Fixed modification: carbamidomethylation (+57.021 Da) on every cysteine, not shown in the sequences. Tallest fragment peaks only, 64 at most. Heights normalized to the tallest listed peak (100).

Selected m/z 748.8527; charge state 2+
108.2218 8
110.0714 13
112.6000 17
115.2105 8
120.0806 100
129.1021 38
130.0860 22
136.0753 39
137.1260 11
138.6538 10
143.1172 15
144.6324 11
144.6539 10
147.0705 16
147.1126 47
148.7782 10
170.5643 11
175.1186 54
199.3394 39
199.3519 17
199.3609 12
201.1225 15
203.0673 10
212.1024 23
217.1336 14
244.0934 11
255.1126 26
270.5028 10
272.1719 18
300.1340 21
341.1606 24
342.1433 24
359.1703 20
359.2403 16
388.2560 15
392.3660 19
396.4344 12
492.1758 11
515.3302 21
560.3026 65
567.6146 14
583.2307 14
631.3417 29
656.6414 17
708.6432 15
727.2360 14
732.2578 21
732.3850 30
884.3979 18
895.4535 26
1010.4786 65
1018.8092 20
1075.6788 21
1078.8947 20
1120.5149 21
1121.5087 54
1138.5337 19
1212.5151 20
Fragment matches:
147.1126  y1 +K
388.2560  y3 +QL
560.3026  y5 +GD
631.3417  y6 +A
732.3850  y7 +T
895.4535  y8 +Y
1010.4786  y9 +D
1138.5337  y10 +Q
212.1024  b2 +NP
359.1703  b3 +F
129.1021  y1-H2O
130.0860  y1-NH3
1120.5149  y10-H2O
1121.5087  y10-NH3
341.1606  b3-H2O
342.1433  b3-NH3
244.0934  QD internal
120.0806  imm(F)
136.0753  imm(Y)
Best hit: NPFQDYTAGDQLK
Posterior probability: 99%
Could also be: -
PTMs: none
Precursor mass error: -2.3 ppm
Explained intensity: 51%
Protein match: LanC-like protein 3 (A0A5K4F8M4)
Organism: Schistosoma mansoni
Measured neutral mass: 1495.691 Da
Stretches of unproven order: N1-P2, G9-D10, Q11-L12

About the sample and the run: The origin of the sample is Schistosoma mansoni. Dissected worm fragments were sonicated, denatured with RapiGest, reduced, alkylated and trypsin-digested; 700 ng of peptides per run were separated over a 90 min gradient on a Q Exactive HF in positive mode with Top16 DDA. The peptides come from proteins digested with trypsin. Mass spectrometer: Q Exactive HF.